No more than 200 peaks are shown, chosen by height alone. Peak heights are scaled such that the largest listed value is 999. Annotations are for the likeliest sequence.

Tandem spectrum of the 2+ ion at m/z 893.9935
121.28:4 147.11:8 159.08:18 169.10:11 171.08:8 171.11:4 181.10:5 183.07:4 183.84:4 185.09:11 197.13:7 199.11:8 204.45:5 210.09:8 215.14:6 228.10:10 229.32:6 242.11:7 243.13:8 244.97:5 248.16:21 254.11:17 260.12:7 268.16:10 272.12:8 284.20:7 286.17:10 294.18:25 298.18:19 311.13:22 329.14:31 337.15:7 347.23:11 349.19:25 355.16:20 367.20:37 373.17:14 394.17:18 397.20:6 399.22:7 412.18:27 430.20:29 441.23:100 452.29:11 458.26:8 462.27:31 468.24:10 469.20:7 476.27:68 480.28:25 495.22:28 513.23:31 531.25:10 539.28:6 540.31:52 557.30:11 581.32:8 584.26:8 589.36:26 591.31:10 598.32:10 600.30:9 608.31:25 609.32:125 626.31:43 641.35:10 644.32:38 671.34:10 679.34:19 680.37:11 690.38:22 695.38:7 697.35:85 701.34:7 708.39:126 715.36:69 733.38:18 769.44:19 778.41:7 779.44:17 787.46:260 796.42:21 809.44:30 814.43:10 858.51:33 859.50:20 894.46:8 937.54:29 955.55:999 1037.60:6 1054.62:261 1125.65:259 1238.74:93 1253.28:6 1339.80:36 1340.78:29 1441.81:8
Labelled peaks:
- 147.11: y1 +K
- 248.16: y2 +T
- 347.23: y3 +V
- 476.27: y4 +E
- 589.36: y5 +I
- 787.46: y7 +PT
- 955.55: y9 +PA
- 1054.62: y10 +V
- 1125.65: y11 +A
- 1238.74: y12 +L
- 1339.80: y13 +T
- 159.08: b2 +GT
- 733.38: b8
- 458.26: y4-H2O
- 769.44: y7-H2O
- 937.54: y9-H2O
- 1037.60: y10-NH3
- 228.10: b3-H2O
- 329.14: b4-H2O
- 430.20: b5-H2O
- 644.32: b7-H2O
- 715.36: b8-H2O
- 814.43: b9-H2O
- 169.10: int(PA)
- 171.11: int(AV)
- 181.10: int(PT-H2O)
- 197.13: int(VP)
- 199.11: int(PT)
- 215.14: int(TL)
- 243.13: int(IE)
- 268.16: int(AVP)
- 284.20: int(LAV)
- 286.17: int(TLA)
- 367.20: int(PAPT)
- 441.23: int(PTIE)
- 480.28: int(PAPTI)
- 609.32: int(PAPTIE)
- 641.35: int(PTIEVT)
Possible identities:
#1 GTSTTTLAVPAPTIEVTK, probability 0.99
Chemical formula: C78H135N19O28
Calculated mass: 1785.9724 Da
Mass error: +0.0 ppm
Explained intensity: 72%
Bond coverage: 12 of 17
Source protein: Phosphorylase b kinase regulatory subunit (LOC113507984, A0A7E5X2P8)
Protein positions: 728-745
Neutral mass: 1785.972 Da
Order not shown by the fragments: G1-T2, S3-T5, P10-A11, P12-T13

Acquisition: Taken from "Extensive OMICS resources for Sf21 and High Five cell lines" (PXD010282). The study covers Spodoptera frugiperda and Trichoplusia ni. Recorded for this sample: strain: High Five; material: cells; extract: tryptic peptides, high pH reversed-phase prefractionated; method: MaxQuant Andromeda peak list, HCD FTMS. The protease used was trypsin. Peaks come from MaxQuant's processed lists, in which most multiply charged fragments are given as 1+.